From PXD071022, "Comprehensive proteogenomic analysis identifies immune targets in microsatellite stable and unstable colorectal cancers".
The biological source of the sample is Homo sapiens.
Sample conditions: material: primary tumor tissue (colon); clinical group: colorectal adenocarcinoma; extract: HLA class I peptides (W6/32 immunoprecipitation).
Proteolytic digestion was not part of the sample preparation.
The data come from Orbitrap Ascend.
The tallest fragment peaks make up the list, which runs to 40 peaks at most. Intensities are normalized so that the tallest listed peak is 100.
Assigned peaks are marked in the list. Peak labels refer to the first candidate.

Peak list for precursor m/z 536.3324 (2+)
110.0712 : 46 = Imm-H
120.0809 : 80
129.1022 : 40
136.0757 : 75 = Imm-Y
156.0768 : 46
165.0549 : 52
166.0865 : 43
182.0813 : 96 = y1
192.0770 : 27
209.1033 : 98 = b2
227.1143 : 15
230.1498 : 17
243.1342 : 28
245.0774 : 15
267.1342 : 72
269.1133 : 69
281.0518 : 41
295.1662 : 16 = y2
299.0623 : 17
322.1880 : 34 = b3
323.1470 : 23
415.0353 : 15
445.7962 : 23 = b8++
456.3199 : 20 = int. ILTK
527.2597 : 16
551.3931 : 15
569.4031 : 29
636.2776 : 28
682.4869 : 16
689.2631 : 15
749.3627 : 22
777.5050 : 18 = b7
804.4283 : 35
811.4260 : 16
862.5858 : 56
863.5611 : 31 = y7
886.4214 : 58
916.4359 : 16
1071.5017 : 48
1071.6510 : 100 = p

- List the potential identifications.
  AHILTKILY (0.99)
Likely co-fragmented peptide: GQHLFDFAH (2+), giving 156.0768 y1, 227.1143 y2, 323.1470 b3, 636.2776 y5, 749.3627 y6, 886.4214 y7, 916.4359 b8